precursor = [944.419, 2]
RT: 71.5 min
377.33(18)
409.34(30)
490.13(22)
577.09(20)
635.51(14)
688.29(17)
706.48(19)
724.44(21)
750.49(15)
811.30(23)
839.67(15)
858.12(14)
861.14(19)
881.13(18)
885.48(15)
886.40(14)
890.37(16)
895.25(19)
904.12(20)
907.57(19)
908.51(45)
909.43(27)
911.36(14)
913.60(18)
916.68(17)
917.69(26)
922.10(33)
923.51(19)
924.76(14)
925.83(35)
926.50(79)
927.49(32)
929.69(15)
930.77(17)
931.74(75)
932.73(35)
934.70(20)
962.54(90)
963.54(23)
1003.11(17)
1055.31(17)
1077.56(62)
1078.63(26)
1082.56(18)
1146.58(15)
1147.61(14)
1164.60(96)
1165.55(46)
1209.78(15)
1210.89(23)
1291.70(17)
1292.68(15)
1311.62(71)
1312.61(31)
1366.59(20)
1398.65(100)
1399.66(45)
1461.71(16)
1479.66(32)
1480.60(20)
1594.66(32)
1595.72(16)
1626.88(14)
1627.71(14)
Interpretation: TC(+57.02)DISFSDPDDLLN(+0.98)FK
P(correct): 98%
PTMs: carbamidomethylation on C2 and deamidation on N14
Formula: C82H122N18O31S
Share of listed intensity explained: 56%
Cleavages seen: 11 of 15
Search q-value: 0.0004
Source protein: NEDD8-conjugating enzyme Ubc12 (Ube2m, P61082)
Species: Mus musculus
Neutral mass: 1886.823 Da
Order not shown by the fragments: T1-C2, D3-I4, P9-D10, F15-K16
Interpreted peaks: 409.34 = y3, 490.13 = b4, 635.51 = y5, 724.44 = b6, 750.49 = y6, 811.30 = b7, 926.50 = b8, 927.49 = b8 iso1, 962.54 = y8, 963.54 = y8 iso1, 1077.56 = y9, 1078.63 = y9 iso1, 1146.58 = y10-H2O, 1164.60 = y10, 1165.55 = y10 iso1, 1311.62 = y11, 1312.61 = y11 iso1, 1366.59 = b12, 1398.65 = y12, 1399.66 = y12 iso1, 1461.71 = b13-H2O, 1479.66 = b13, 1480.60 = b13 iso1, 1594.66 = b14, 1595.72 = b14 iso1, 1626.88 = y14, 1627.71 = y14 iso1

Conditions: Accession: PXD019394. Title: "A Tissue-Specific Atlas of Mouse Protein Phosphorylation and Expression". Sample origin: Mus musculus. Recorded for this sample: run type: fraction series; material: brain; extract: whole proteome, in-gel tryptic digest; fraction: 11. The protease used was trypsin. Note that the data were acquired on LTQ Orbitrap with CID fragmentation. Fragments were measured at unit resolution, so match them within 0.5 m/z.